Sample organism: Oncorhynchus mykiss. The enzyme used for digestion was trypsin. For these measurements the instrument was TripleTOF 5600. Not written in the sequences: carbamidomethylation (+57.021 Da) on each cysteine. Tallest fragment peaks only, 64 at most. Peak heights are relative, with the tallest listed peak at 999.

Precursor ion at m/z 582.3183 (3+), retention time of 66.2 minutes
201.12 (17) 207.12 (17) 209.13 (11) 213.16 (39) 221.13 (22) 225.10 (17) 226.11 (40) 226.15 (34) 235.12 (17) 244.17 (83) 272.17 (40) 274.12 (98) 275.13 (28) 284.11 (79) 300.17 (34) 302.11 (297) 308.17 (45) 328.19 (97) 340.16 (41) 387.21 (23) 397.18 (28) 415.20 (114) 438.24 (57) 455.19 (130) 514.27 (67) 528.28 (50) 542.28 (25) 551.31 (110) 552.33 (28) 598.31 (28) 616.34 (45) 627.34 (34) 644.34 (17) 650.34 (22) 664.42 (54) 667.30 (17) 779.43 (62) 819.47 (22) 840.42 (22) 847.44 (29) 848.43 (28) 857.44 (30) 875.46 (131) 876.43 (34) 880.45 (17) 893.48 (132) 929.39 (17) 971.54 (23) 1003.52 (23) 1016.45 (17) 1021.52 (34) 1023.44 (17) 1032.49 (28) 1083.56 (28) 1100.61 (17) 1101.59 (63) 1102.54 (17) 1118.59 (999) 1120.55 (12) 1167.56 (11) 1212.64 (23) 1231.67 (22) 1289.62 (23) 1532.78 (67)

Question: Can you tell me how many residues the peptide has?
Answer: 15 residues long.

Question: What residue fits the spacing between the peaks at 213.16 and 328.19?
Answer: The spacing comes out at 115.03. That corresponds to aspartate (D), residue mass 115.03.

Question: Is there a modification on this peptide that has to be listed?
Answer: No, none to report.

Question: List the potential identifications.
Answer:
- VLDWIPQNDLLGHPK	secure

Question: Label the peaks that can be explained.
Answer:
213.16	b2
244.17	y2
274.12	int. DW-CO
302.11	int. DW
328.19	b3
340.16	int. PQN
415.20	int. LDW
438.24	y4
455.19	int. PQND
514.27	b4
616.34	y11²⁺
627.34	b5
664.42	y6
779.43	y7
875.46	y8-H2O
893.48	y8
1003.52	y9-H2O
1100.61	y10-H2O
1101.59	y10-NH3
1118.59	y10
1231.67	y11
1532.78	y13

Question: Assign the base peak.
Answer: m/z 1118.59 = y10; the last 10 residues (PQNDLLGHPK), charge 1+.